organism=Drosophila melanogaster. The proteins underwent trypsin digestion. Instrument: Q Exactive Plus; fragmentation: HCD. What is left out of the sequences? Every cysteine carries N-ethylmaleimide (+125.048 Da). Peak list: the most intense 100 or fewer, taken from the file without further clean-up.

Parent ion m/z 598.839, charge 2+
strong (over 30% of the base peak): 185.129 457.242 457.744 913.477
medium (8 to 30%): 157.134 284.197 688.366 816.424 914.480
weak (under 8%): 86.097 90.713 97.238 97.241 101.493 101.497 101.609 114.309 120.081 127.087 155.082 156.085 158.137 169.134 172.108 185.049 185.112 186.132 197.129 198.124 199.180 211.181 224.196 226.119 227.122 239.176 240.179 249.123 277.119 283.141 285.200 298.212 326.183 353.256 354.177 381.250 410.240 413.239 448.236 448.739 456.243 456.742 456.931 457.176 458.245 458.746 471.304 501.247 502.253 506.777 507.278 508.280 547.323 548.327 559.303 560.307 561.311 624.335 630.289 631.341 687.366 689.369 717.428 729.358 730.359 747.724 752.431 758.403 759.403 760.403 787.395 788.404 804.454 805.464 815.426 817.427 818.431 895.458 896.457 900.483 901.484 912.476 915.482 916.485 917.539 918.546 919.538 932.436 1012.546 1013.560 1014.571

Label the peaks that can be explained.
413.239 = y3, 560.307 = y4, 631.341 = y5, 688.366 = y6, 759.403 = y7, 816.424 = y8, 457.242 = y9^2, 506.777 = y10^2, 185.129 = b2, 284.197 = b3, 381.250 = b4, 913.477 = b10, 1012.546 = b11, 448.236 = y9-H2O^2, 157.134 = a2, 353.256 = a4, 127.087 = internal PG-CO, 155.082 = internal PG, 169.134 = internal VP-CO, 197.129 = internal VP, 226.119 = internal PGA, 249.123 = internal FE-CO, 277.119 = internal FE, 283.141 = internal PGAG, 354.177 = internal PGAGA, 501.247 = internal PGAGAF, 86.097 = imm(L/I), 120.081 = imm(F), 156.085 = internal PG+i, 158.137 = a2+i, 186.132 = b2+i, 227.122 = internal PGA+i, 285.200 = b3+i, 448.739 = y9-H2O^2+i, 457.744 = y9^2+i, 458.245 = y9^2+2i, 458.746 = y9^2+3i, 502.253 = internal PGAGAF+i, 507.278 = y10^2+i, 561.311 = y4+i, 689.369 = y6+i, 760.403 = y7+i, 817.427 = y8+i, 818.431 = y8+2i, 914.480 = b10+i, 915.482 = b10+2i, 916.485 = b10+3i

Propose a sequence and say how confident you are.
ALVPGAGAFEVR(+10)
Confidence: 0.99
Lower-ranked matches: n/a

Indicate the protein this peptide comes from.
Chaperonin containing TCP1 subunit 6 (CCT6, Q9VXQ5), residues 408 to 419.

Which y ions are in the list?
y3, y4, y5, y6, y7, y8, y9 and y10.